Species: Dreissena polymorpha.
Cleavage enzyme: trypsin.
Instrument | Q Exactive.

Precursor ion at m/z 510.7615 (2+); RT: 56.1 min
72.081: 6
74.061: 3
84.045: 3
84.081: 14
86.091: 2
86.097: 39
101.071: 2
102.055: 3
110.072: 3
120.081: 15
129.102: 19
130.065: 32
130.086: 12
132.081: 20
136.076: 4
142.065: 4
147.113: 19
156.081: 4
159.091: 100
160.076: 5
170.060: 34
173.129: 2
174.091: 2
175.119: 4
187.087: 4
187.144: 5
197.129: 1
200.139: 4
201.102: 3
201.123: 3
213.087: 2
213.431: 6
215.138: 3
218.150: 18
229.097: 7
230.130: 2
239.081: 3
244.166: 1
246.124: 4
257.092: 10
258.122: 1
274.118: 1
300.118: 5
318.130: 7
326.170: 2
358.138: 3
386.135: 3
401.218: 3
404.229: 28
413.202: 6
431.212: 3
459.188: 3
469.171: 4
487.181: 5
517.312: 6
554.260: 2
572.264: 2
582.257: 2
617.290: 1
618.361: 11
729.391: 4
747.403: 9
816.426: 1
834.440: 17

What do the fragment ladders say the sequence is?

The precursor m/z of 510.7615 at charge 2+ translates to a neutral mass of 1019.508 Da.

y ions, from the C-terminus, starting at water plus a proton (19.018):
y1 147.113: +128.095 = K
y2 218.150: +71.037 = A
y3 404.229: +186.079 = W
y4 517.312: +113.083 = L/I
y5 618.361: +101.049 = T
y6 747.403: +129.042 = E
y7 834.440: +87.037 = S
The gap from the last y ion to the whole peptide (MH+) is 186.08, which corresponds to W

Start at 1.007 (a proton) and follow the b series from the N-terminus:
b2 274.118: +273.111 = a gap, perhaps C(+57.02) + L/I, or S + W
b(n) 617.290: +343.172 = an unread stretch
From the last b ion to the whole peptide (MH+ - H2O): 385.22 = an unread stretch

Match: WSETIWAK, calculated mass 1019.508 Da. The mass differences alone cannot distinguish L from I.

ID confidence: very high, 99%
Assignments:
159.091	imm. W
86.097	imm. L/I
404.229	y3
129.102	y1-18
147.113	y1
218.150	y2
834.440	y7
84.081	imm. K-17
130.086	y1-17
618.361	y5
747.403	y6
318.130	int SET
517.312	y4
300.118	int SET-18
187.144	int TI-28
729.391	y6-18
246.124	a2
200.139	y2-18
215.138	int TI
102.055	imm. E
74.061	imm. T
201.123	y2-17
84.045	imm. E-18
401.218	int TIW
431.212	int SETI
230.130	int WA-28
816.426	y7-18
197.129	int TI-18
617.290	b5
274.118	b2
258.122	int WA